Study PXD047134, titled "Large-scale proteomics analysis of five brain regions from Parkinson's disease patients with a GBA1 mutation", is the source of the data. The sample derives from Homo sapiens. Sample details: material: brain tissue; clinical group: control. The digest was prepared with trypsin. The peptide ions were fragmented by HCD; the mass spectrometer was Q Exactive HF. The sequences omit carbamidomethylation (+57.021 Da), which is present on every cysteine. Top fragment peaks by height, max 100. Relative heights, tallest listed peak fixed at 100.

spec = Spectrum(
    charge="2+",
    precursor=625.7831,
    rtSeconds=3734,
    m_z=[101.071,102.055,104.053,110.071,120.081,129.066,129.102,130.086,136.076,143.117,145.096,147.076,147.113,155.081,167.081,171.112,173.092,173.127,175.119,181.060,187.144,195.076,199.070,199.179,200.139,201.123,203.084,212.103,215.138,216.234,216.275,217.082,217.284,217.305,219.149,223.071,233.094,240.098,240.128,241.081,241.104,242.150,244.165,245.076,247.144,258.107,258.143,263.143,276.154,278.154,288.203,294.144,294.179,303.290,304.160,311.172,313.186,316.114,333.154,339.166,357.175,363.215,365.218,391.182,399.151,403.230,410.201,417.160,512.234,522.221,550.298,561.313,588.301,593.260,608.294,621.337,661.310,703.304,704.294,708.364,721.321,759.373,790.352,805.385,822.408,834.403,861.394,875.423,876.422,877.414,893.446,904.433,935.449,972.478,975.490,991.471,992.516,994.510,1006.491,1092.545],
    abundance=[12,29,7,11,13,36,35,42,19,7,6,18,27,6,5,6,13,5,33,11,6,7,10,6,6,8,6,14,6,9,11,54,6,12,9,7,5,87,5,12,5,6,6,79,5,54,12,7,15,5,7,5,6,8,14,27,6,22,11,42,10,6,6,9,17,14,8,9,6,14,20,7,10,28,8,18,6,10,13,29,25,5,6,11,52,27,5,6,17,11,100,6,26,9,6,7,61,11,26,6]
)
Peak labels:
m/z 147.113: y1+ +K
m/z 276.154: y2+ +E
m/z 391.182: y3+ +D
m/z 522.221: y4+ +M
m/z 593.260: y5+ +A
m/z 721.321: y6+ +Q
m/z 834.403: y7+ +L
m/z 935.449: y8+ +T
m/z 1006.491: y9+ +A
m/z 245.076: b2+ +DE
m/z 316.114: b3+ +A
m/z 417.160: b4+ +T
m/z 129.102: y1-H2O+
m/z 130.086: y1-NH3+
m/z 258.143: y2-H2O+
m/z 703.304: y6-H2O+
m/z 704.294: y6-NH3+
m/z 399.151: b4-H2O+
m/z 512.234: b5-H2O+
m/z 217.082: a2+
m/z 313.186: int LQA
m/z 101.071: immonium Q
m/z 102.055: immonium E
m/z 104.053: immonium M
Best hit: DEATLQAMDEK, probability 99%
Modifications: none | Formula: C50H83N13O22S | Share of listed intensity explained: 33% | From protein: Kynurenine--oxoglutarate transaminase 1 (KYAT1, Q16773) | Measured neutral mass: 1249.552 Da | Order taken from the database: D1-E2
Further peaks fit a co-eluting peptide: EQVANSAFVER/2 at m/z 625.31, with y1+ 175.119, b2+ 258.107, y2+ 304.160, b3+ 357.175, y3+ 403.230, y4+ 550.298, y5+ 621.337, y6+ 708.364, y7+ 822.408, y8+ 893.446, y9+ 992.516